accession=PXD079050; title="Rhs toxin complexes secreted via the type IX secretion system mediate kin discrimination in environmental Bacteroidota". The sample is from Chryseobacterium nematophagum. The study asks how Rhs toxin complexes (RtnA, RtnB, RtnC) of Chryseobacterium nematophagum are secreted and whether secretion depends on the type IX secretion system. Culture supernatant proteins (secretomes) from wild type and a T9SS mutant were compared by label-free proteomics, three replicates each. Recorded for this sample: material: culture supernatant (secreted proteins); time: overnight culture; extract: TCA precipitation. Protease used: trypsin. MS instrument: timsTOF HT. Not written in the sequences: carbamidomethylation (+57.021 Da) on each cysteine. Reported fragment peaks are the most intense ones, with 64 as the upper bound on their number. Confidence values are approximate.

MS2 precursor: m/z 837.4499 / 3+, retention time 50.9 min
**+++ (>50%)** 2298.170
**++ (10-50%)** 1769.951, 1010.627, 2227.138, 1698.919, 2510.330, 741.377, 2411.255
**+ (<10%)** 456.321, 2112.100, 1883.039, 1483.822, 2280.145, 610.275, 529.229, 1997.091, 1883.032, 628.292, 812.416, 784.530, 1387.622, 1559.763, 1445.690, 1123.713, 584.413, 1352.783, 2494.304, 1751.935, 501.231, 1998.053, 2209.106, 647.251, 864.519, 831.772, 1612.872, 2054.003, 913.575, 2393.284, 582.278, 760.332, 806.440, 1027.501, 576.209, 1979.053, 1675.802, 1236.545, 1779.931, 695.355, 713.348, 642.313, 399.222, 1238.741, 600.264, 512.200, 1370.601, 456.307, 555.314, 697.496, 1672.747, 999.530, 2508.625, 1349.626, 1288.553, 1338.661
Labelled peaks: 456.321: y(4), 584.413: y(5), 697.496: y(6), 784.530: y(7), 913.575: y(8), 1010.627: y(9), 1123.713: y(10), 1238.741: y(11), 1352.783: y(12), 1483.822: y(13), 806.440: y(14)^2, 1698.919: y(15), 1769.951: y(16), 1883.032: y(17), 1997.091: y(18), 2112.100: y(19), 2227.138: y(20), 2298.170: y(21), 2411.255: y(22), 399.222: b(4), 628.292: b(6), 741.377: b(7), 812.416: b(8), 1027.501: b(10), 1387.622: b(13), 1751.935: y(16)-H2O, 1979.053: y(18)-H2O, 2209.106: y(20)-H2O, 2280.145: y(21)-H2O, 610.275: b(6)-H2O, 1370.601: b(13)-NH3, 831.772: prec-NH3^3, 2510.330: prec, 555.314: int. PESLK
Call: VIADDNIASQMNDLPESLKPIVK [confident, 99%]
Molecular formula: C109H184N28O37S | Monoisotopic mass: 2509.3098 Da | Mass error: +7.2 ppm | Explained intensity: 81% | Backbone bonds with an ion: 19 of 22 | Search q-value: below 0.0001 | From protein: ATP synthase subunit alpha (atpA, A0A3M7L6V7) | Position in protein: 311-333 | Protein's organism: Chryseobacterium nematophagum